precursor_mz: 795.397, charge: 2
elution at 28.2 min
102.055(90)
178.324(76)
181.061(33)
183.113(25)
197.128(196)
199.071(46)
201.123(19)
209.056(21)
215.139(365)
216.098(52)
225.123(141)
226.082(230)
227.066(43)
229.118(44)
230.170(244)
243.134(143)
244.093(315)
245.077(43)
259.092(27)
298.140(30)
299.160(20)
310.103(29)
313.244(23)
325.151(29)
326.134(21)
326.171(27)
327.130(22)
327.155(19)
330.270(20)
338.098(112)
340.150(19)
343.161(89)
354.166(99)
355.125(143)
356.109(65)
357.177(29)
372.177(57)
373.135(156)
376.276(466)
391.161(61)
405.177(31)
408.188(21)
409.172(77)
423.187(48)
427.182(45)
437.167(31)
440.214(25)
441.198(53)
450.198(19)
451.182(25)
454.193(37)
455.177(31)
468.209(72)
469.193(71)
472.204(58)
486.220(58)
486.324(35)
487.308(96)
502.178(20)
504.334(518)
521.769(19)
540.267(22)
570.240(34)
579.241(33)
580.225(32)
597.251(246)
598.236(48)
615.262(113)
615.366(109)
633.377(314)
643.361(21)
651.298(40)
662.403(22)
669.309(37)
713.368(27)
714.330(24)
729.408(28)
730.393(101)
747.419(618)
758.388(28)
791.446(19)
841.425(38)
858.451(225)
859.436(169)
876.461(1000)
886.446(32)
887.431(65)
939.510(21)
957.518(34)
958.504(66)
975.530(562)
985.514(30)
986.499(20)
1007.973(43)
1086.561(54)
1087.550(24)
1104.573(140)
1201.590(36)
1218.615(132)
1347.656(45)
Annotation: {"376.276": "y(1) +K[+229.1629]", "504.334": "y(2) +Q", "633.377": "y(3) +E", "747.419": "y(4) +N", "876.461": "y(5) +E", "975.530": "y(6) +V", "1104.573": "y(7) +E", "1218.615": "y(8) +N", "1347.656": "y(9) +E", "243.134": "b(2) +EL", "372.177": "b(3) +E", "486.220": "b(4) +N", "615.262": "b(5) +E", "714.330": "b(6) +V", "486.324": "y(2)-H2O", "487.308": "y(2)-NH3", "615.366": "y(3)-H2O", "729.408": "y(4)-H2O", "730.393": "y(4)-NH3", "858.451": "y(5)-H2O", "859.436": "y(5)-NH3", "957.518": "y(6)-H2O", "958.504": "y(6)-NH3", "1086.561": "y(7)-H2O", "1087.550": "y(7)-NH3", "1201.590": "y(8)-NH3", "225.123": "b(2)-H2O", "354.166": "b(3)-H2O", "468.209": "b(4)-H2O", "469.193": "b(4)-NH3", "597.251": "b(5)-H2O", "598.236": "b(5)-NH3", "102.055": "a(1)", "215.139": "a(2)", "201.123": "int. EV-CO", "216.098": "int. EN-CO", "226.082": "int. EN-H2O", "229.118": "int. EV", "244.093": "int. EN", "325.151": "int. NEV-H2O", "343.161": "int. NEV", "355.125": "int. ENE-H2O", "357.177": "int. LEN", "373.135": "int. ENE", "472.204": "int. ENEV", "230.170": "whole tag"}
Possible identities: {"ELENEVENEQK[+229.1629]": "secure"}
Modifications: a TMT 6/10/11-plex tag on K11
Elemental formula: C63[13C]4H109N16[15N]O27
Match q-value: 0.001
Order taken from the database: E1-L2

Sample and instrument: Sample source (organism): Mus musculus. Sample details: strain: C57BL/6J; material: quadriceps muscle; extract: TiO2 phosphopeptide enrichment (acetyl-lysine flow-through); sex: male; mixed groups: young, aged, aged + Corylin, pooled reference. Digestion was done with trypsin. Instrument | Orbitrap Fusion Lumos.